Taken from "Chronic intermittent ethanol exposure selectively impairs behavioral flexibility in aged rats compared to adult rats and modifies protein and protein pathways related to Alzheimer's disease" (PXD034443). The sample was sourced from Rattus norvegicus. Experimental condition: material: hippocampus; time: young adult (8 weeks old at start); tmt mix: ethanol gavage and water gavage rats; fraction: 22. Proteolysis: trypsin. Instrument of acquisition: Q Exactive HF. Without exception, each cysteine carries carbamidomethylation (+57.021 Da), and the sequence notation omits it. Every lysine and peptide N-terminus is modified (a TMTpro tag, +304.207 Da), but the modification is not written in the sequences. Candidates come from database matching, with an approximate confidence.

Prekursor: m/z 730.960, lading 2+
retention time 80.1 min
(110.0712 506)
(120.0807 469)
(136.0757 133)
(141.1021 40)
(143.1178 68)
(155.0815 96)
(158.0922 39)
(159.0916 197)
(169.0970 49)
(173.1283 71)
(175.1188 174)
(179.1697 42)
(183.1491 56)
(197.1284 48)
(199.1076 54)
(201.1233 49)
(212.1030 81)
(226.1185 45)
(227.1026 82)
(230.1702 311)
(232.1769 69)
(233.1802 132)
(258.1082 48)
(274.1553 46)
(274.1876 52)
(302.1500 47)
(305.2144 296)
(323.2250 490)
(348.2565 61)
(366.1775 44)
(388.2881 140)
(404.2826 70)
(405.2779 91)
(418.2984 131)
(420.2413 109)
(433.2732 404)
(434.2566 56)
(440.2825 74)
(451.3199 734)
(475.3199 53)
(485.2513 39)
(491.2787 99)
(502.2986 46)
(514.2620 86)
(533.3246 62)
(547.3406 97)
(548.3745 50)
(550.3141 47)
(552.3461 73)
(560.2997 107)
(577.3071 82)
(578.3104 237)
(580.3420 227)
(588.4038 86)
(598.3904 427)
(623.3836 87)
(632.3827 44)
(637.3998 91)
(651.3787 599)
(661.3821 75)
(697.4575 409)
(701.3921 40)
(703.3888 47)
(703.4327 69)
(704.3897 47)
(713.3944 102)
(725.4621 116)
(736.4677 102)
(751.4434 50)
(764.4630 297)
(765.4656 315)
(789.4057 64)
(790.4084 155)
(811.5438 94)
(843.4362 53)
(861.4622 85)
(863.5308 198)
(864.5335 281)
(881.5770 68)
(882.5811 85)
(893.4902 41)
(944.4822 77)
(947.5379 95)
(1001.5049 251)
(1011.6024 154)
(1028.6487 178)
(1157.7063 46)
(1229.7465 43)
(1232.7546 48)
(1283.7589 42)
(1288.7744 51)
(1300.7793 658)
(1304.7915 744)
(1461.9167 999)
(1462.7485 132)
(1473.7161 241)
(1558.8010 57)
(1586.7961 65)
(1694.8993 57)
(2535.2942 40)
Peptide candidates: {"QFAIVFK": 0.99}
Modified residues: only the fixed ones
Calculated monoisotopic mass: 1459.9048 Da
Cleavages seen: 6 of 6
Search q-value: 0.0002
From protein: Nuclear factor NF-kappa-B p105 subunit (Nfkb1, Q63369)
Organism: Rattus norvegicus
Observed mass: 1459.905 Da
Peak assignments: 451.3199 is y1, 598.3904 is y2, 697.4575 is y3, 881.5770 is y5, 1028.6487 is y6, 433.2732 is b1, 580.3420 is b2, 651.3787 is b3, 764.4630 is b4, 863.5308 is b5, 405.2779 is a1, 552.3461 is a2, 623.3836 is a3, 736.4677 is a4, 120.0807 is Imm-F, 305.2144 is cleaved tag